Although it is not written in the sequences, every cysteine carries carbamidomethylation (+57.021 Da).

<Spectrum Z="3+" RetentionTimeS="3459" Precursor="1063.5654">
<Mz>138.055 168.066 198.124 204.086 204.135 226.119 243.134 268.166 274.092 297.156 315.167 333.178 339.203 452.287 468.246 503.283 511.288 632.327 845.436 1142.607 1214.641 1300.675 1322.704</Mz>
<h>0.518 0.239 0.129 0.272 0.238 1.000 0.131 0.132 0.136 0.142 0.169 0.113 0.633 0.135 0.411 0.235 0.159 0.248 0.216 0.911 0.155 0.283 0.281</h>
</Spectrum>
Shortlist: {"DSKPGLAIGGNIQAPQLEVSAPSLNVEGIEGK": "90%"}
Formula: C138H230N38O48; Calculated monoisotopic mass: 3187.6725 Da; Mass error: +0.6 ppm; Explained intensity: 63%; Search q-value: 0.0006; Residues the ladder does not order: D1-A14, P15-V19, S20-A21, P22-L24, N25-V26, G28-I29, G31-K32
Annotation: 204.135 = y2 | 268.166 = internal PGL | 297.156 = internal QAP | 315.167 = y3-H2O | 333.178 = y3 | 339.203 = internal PQL | 452.287 = internal PGLAI | 468.246 = internal PQLE | 503.283 = y5 | 511.288 = internal PSLNV | 632.327 = y6 | 845.436 = y8 | 1142.607 = y11 | 1300.675 = y13 | 1322.704 = b14

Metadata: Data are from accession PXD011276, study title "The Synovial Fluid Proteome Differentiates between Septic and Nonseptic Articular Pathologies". The biological source of the sample is Equus caballus. The sample: material: synovial fluid; health: healthy; collection: post mortem, abattoir; extract: ProteoMiner low-abundance protein enrichment, on-bead tryptic digest. Enzyme used for proteolysis: trypsin. Instrument for these spectra: Q Exactive.